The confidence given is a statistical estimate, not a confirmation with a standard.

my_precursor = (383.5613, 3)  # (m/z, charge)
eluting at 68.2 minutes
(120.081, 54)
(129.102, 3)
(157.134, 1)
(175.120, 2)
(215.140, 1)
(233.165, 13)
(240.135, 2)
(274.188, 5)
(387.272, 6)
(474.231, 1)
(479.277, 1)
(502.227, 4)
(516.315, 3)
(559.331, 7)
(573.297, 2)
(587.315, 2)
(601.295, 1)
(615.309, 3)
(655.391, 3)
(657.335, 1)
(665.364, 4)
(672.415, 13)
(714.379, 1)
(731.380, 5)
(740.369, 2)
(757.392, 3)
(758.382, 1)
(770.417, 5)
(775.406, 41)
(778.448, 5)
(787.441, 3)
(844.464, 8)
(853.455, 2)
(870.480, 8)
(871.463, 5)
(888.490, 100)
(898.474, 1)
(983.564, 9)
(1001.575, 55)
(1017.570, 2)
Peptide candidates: {"IEKLFRETI": "good"}
PTMs: none
Error: +1.7 ppm
Share of listed intensity explained: 17%
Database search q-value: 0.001
Protein's organism: Homo sapiens
Neutral mass: 1147.662 Da
Residues whose order the peaks leave open: I1-K3, F5-T8
Labelled peaks:
665.364 y5
778.448 y6
1017.570 b8
215.140 a2
120.081 immonium F

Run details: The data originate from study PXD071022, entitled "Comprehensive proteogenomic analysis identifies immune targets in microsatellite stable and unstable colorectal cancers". Organism of origin: Homo sapiens. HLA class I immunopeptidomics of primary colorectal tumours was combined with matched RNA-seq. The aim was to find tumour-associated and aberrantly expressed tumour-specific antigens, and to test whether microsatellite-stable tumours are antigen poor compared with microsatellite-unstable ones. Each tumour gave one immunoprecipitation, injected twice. The peptides were not produced by a protease digestion step. The instrument was Orbitrap Ascend.